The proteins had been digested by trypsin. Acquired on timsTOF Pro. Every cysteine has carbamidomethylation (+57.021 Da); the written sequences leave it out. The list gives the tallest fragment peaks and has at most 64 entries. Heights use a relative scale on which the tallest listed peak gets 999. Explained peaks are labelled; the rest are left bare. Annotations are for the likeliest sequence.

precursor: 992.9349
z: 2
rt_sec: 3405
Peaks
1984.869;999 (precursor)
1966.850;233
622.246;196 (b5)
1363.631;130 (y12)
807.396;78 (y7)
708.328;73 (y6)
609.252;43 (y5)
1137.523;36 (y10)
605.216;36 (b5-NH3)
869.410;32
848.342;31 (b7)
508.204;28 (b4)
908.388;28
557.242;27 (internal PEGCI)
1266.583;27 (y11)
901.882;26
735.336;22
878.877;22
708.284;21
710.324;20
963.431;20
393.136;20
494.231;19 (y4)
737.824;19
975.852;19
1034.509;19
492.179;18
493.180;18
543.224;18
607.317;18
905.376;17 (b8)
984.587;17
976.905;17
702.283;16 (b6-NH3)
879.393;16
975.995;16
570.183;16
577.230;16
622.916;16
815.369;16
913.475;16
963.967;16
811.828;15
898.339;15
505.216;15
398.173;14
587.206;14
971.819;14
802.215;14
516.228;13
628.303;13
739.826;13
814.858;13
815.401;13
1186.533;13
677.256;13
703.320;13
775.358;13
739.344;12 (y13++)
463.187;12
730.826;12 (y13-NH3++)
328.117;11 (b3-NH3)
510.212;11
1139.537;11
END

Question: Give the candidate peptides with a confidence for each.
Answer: QTDYNPEGCIVVDSMEK
Chance of being right: 0.99

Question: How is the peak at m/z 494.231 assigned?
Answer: m/z 494.231 is labelled y4, which refers to the last 4 residues (SMEK), charge 1+.

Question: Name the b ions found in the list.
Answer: b4, b5, b7 and b8.

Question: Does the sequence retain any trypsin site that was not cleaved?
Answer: Zero missed sites.